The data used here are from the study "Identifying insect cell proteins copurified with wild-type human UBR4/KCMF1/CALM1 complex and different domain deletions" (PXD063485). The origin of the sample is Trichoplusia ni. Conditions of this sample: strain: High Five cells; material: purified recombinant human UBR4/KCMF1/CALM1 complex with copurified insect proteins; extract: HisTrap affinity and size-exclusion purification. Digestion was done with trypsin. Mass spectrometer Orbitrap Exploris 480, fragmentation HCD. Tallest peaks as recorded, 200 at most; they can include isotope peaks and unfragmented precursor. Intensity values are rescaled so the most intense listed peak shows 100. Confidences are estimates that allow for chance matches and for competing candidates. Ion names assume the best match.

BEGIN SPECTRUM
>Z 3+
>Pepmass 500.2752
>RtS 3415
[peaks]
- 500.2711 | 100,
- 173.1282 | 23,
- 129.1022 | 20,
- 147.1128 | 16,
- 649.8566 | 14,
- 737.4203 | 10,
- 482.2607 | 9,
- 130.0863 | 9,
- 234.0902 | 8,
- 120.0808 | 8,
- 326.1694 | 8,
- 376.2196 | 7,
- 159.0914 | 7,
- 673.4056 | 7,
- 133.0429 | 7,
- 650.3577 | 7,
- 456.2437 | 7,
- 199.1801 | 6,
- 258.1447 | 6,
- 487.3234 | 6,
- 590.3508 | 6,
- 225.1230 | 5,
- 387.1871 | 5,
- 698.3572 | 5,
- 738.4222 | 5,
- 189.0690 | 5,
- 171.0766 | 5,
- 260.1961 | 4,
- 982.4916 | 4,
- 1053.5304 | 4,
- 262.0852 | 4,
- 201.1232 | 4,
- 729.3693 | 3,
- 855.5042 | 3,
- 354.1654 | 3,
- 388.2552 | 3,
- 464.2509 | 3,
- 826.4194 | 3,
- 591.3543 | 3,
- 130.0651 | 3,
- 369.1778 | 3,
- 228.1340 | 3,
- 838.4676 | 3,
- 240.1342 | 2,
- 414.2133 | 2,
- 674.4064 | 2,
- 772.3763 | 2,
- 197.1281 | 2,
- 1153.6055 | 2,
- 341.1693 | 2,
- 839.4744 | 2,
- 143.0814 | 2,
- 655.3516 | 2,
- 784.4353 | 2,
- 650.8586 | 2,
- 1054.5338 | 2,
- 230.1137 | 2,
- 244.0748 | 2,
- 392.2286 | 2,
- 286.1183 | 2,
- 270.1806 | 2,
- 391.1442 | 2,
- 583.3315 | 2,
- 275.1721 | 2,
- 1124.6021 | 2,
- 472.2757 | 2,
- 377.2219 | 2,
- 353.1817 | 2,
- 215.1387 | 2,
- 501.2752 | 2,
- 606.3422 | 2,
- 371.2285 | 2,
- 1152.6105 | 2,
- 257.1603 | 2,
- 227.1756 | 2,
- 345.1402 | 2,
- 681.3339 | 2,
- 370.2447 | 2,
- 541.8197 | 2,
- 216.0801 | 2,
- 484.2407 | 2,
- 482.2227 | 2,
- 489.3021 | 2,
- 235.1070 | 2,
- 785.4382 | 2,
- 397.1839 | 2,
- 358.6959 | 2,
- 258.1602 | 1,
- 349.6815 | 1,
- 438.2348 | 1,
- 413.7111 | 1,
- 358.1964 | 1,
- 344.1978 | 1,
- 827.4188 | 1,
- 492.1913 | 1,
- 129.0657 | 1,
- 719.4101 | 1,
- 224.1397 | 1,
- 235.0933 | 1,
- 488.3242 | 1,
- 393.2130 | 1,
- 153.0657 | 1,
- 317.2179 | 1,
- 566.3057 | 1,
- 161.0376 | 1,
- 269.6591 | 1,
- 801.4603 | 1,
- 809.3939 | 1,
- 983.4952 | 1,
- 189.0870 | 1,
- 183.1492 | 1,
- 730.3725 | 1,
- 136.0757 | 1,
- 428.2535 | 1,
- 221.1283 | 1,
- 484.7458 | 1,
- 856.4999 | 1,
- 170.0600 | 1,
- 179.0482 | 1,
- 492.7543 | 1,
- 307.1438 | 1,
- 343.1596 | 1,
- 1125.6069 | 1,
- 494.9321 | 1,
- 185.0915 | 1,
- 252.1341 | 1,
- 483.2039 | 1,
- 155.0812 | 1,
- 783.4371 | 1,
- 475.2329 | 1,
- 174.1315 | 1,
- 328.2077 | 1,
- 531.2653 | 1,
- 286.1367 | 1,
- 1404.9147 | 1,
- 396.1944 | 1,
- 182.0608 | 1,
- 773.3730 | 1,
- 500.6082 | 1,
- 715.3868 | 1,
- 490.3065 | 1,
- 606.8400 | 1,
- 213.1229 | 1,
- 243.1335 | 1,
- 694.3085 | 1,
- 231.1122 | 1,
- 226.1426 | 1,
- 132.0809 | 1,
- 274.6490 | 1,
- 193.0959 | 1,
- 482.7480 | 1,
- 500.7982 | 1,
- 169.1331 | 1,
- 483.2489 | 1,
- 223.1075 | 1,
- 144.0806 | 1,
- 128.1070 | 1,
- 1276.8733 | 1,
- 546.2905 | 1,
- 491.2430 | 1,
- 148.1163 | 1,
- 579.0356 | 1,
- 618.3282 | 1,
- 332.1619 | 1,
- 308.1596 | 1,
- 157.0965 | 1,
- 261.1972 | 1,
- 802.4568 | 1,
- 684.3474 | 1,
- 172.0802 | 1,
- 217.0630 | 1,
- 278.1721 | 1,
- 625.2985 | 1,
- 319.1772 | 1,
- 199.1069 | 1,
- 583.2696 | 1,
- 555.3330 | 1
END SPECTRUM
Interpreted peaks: 129.1022 y1-H2O | 130.0863 y1-NH3 | 147.1128 y1 | 148.1163 y1 iso1 | 159.0914 Imm-W | 260.1961 y2 | 261.1972 y2 iso1 | 328.2077 b2 | 341.1693 b6-NH3(2+) | 349.6815 b6(2+) | 370.2447 y3-H2O | 371.2285 y3-NH3 | 388.2552 y3 | 413.7111 b7(2+) | 414.2133 QWV internal | 487.3234 y4 | 488.3242 y4 iso1 | 555.3330 a5 | 566.3057 b5-NH3 | 583.3315 b5 | 655.3516 y11-H2O(2+) | 673.4056 y5 | 674.4064 y5 iso1 | 681.3339 b6-NH3 | 698.3572 b6 | 784.4353 y6-NH3 | 785.4382 y6-NH3 iso1 | 801.4603 y6 | 802.4568 y6 iso1 | 809.3939 b7-NH3 | 826.4194 b7 | 827.4188 b7 iso1 | 1153.6055 y10-H2O
Proposed peptides:
1. (+43.01)-KRPSADQWVQLK (prob. 0.60)
2. K(+43.01)RPSADQWVQLK (prob. 0.20)
The fragments leave the site open.